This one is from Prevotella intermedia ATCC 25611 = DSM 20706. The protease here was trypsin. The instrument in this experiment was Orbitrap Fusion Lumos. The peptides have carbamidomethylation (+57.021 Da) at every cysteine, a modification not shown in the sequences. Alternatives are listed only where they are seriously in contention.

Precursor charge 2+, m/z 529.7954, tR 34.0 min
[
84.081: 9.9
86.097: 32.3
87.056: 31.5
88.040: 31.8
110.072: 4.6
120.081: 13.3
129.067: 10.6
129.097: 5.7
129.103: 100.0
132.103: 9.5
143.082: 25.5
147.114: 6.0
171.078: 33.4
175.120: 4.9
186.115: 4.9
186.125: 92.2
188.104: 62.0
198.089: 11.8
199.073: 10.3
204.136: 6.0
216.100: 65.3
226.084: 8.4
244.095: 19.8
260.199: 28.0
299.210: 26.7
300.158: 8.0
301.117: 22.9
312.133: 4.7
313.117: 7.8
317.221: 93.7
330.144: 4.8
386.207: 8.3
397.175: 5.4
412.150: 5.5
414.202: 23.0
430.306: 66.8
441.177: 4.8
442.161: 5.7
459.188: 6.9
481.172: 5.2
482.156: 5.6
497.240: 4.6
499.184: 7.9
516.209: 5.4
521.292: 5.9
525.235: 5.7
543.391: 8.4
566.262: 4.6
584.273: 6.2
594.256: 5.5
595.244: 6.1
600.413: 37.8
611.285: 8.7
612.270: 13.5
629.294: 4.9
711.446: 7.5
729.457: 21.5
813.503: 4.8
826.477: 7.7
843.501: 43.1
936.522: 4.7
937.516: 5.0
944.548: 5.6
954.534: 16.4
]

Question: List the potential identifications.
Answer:
1. NTNEGIIGKL, probability 99%

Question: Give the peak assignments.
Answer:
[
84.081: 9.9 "imm K-NH3"
86.097: 32.3 "imm L/I"
87.056: 31.5 "a1"
88.040: 31.8 "?"
110.072: 4.6 "?"
120.081: 13.3 "?"
129.067: 10.6 "?"
129.097: 5.7 "?"
129.103: 100.0 "?"
132.103: 9.5 "y1"
143.082: 25.5 "?"
147.114: 6.0 "?"
171.078: 33.4 "?"
175.120: 4.9 "?"
186.115: 4.9 "?"
186.125: 92.2 "int. GK"
188.104: 62.0 "a2"
198.089: 11.8 "b2-H2O"
199.073: 10.3 "b2-NH3"
204.136: 6.0 "?"
216.100: 65.3 "b2"
226.084: 8.4 "int. NE-H2O"
244.095: 19.8 "int. NE"
260.199: 28.0 "y2"
299.210: 26.7 "y3-H2O"
300.158: 8.0 "int. EGI"
301.117: 22.9 "int. NEG"
312.133: 4.7 "b3-H2O"
313.117: 7.8 "b3-NH3"
317.221: 93.7 "y3"
330.144: 4.8 "b3"
386.207: 8.3 "?"
397.175: 5.4 "?"
412.150: 5.5 "?"
414.202: 23.0 "int. NEGI"
430.306: 66.8 "y4"
441.177: 4.8 "b4-H2O"
442.161: 5.7 "b4-NH3"
459.188: 6.9 "b4"
481.172: 5.2 "?"
482.156: 5.6 "?"
497.240: 4.6 "?"
499.184: 7.9 "b5-NH3"
516.209: 5.4 "b5"
521.292: 5.9 "p-NH3^2"
525.235: 5.7 "?"
543.391: 8.4 "y5"
566.262: 4.6 "?"
584.273: 6.2 "?"
594.256: 5.5 "?"
595.244: 6.1 "?"
600.413: 37.8 "y6"
611.285: 8.7 "b6-H2O"
612.270: 13.5 "b6-NH3"
629.294: 4.9 "b6"
711.446: 7.5 "y7-H2O"
729.457: 21.5 "y7"
813.503: 4.8 "?"
826.477: 7.7 "y8-NH3"
843.501: 43.1 "y8"
936.522: 4.7 "?"
937.516: 5.0 "?"
944.548: 5.6 "y9"
954.534: 16.4 "?"
]